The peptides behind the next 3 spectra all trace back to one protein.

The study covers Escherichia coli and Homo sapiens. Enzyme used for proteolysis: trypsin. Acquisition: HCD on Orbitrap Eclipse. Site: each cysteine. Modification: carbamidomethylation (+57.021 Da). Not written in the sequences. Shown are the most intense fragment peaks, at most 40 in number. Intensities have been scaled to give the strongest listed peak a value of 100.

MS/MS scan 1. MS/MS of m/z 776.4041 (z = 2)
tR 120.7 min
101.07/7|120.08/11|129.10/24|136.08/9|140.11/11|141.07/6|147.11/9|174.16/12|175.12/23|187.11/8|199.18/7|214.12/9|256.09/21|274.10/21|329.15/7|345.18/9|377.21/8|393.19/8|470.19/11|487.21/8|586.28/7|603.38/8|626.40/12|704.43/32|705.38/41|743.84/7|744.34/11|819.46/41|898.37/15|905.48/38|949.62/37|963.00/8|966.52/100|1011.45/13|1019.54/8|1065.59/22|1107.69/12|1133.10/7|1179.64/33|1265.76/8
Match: GTDVNVFN(deam)TILTTR
Chance of being right: 99%
Fragment assignments:
120.08	Imm-F
141.07	b2-H2O
175.12	y1
214.12	int. VN
256.09	b3-H2O
274.10	b3
329.15	int. DVN
377.21	y3
470.19	b5-NH3
487.21	b5
586.28	b6
603.38	y5
704.43	y6
819.46	y7
966.52	y8
1065.59	y9
1179.64	y10

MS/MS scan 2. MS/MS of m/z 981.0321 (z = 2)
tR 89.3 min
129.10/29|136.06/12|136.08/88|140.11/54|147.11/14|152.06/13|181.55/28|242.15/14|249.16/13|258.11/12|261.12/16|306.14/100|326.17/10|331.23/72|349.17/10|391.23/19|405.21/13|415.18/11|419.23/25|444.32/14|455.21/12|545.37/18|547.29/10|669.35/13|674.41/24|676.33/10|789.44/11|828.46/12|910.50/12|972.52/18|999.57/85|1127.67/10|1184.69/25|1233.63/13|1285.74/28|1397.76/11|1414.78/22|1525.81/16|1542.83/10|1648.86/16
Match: AAYLQETGKPLDETLK(prop)K
Chance of being right: 90%
Fragment assignments:
129.10	y1-H2O
136.08	Imm-Y
147.11	y1
242.15	int. LQ
258.11	int. QE
306.14	b3
326.17	int. PLD
331.23	y2
391.23	a4
405.21	int. YLQ
419.23	b4
444.32	y3
455.21	int. PLDE
545.37	y4
547.29	b5
669.35	int. PLDETL
674.41	y5
676.33	b6
789.44	y6
828.46	y14(2+)
972.52	precursor-NH3(2+)
999.57	y8
1127.67	y9
1184.69	y10
1285.74	y11
1397.76	y12-NH3
1414.78	y12
1525.81	y13-NH3
1542.83	y13

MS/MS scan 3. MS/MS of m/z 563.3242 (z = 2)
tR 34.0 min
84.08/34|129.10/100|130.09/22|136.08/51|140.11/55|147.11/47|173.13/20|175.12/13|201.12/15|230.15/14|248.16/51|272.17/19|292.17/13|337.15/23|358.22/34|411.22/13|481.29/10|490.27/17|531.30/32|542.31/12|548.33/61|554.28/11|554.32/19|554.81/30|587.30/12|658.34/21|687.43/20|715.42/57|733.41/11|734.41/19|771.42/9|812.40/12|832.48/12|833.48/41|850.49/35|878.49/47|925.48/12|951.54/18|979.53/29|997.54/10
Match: RVFQK(prop)YTK
Chance of being right: 90%
Fragment assignments:
84.08	Imm-K-NH3
129.10	y1-H2O
130.09	y1-NH3
136.08	Imm-Y
147.11	y1
230.15	y2-H2O
248.16	y2
358.22	b5(2+)
411.22	y3
490.27	b7(2+)
531.30	b4
554.32	precursor-H2O(2+)
554.81	precursor-NH3(2+)
687.43	a5
715.42	b5
850.49	a6
878.49	b6
951.54	a7
979.53	b7

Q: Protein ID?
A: Annexin A1 (ANXA1, P04083, Homo sapiens).

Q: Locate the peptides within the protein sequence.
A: AAYLQETGKPLDETLKK (82-98), GTDVNVFNTILTTR (215-228), RVFQKYTK (235-242).

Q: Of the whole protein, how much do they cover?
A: They account for 39 of the protein's 346 residues (11%).